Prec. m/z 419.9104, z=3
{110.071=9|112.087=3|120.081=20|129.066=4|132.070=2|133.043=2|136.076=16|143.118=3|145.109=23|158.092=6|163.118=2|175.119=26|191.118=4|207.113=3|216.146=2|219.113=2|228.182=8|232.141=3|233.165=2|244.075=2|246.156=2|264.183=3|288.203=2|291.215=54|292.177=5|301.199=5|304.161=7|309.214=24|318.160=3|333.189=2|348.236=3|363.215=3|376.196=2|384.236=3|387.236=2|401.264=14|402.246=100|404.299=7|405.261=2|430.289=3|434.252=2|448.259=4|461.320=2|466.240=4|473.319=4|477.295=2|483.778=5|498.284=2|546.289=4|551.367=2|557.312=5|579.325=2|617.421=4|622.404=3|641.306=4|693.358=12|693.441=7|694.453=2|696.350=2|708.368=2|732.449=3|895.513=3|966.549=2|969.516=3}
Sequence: [iTRAQ4plex]-FAYDGLK[iTRAQ4plex]R (almost certain, 99%)
Calculated mass: 1256.7121 Da
Mass error: -2.2 ppm
Matched intensity: 33%
Bond coverage: 5 of 7
Protein: NADH-ubiquinone oxidoreductase 75 kDa subunit, mitochondrial (Ndufs1, Q91VD9)
Location: 292-299
Species: Mus musculus
Neutral mass: 1256.709 Da
Order taken from the database: G5-K7
Fragment assignments:
112.087	immonium R-17
120.081	immonium F
136.076	immonium Y
145.109	cleaved tag
158.092	y1-17
175.119	y1
264.183	a1
292.177	b1
309.214	y4(2+)
363.215	b2
430.289	y2-17
448.259	y6(2+)
483.778	y7(2+)
498.284	a3
617.421	y4
641.306	b4
732.449	y5
895.513	y6
966.549	y7

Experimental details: The specimen is from Mus musculus. Experimental condition: material: sperm; itraq mix: Cmtm4 knockout and wild type. Enzyme: trypsin. Analysis was carried out on Q Exactive.